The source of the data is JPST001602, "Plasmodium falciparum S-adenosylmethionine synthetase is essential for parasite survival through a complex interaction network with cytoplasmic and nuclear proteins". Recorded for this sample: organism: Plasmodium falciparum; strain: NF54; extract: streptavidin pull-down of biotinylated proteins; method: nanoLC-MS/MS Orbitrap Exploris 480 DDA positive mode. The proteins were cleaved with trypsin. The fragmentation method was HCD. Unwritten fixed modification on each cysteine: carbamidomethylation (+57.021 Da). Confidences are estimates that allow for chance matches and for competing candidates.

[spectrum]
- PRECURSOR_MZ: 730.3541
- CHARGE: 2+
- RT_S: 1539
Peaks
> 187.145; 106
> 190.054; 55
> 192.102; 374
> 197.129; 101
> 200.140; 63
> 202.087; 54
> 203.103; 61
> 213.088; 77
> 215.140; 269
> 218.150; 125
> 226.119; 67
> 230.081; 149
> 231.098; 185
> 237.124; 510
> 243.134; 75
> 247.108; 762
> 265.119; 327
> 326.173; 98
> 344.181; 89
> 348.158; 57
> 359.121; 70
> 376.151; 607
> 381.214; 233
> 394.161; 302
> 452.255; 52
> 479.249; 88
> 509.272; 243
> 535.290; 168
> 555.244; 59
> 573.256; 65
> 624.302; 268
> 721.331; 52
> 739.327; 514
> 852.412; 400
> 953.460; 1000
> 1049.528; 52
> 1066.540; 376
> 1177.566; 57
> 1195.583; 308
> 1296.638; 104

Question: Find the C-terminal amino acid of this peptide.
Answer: Lysine, written K.

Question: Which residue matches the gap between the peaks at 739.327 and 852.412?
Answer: Observed 113.085, residue mass 113.084, matched to leucine or isoleucine (L/I).

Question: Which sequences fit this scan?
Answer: YTEITIDDGAYAK (confidence 0.99)

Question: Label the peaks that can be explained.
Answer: 218.150 y2 | 381.214 y3 | 452.255 y4 | 509.272 y5 | 624.302 y6 | 739.327 y7 | 852.412 y8 | 953.460 y9 | 1066.540 y10 | 1195.583 y11 | 1296.638 y12 | 265.119 b2 | 394.161 b3 | 200.140 y2-H2O | 1049.528 y10-NH3 | 1177.566 y11-H2O | 247.108 b2-H2O | 376.151 b3-H2O | 237.124 a2 | 187.145 int IT-CO | 197.129 int IT-H2O | 203.103 int TE-CO | 213.088 int TE-H2O | 215.140 int IT | 231.098 int TE | 243.134 int EI | 326.173 int TEI-H2O | 344.181 int TEI | 359.121 int DDGA

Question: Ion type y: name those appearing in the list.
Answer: y2, y3, y4, y5, y6, y7, y8, y9, y10, y11 and y12.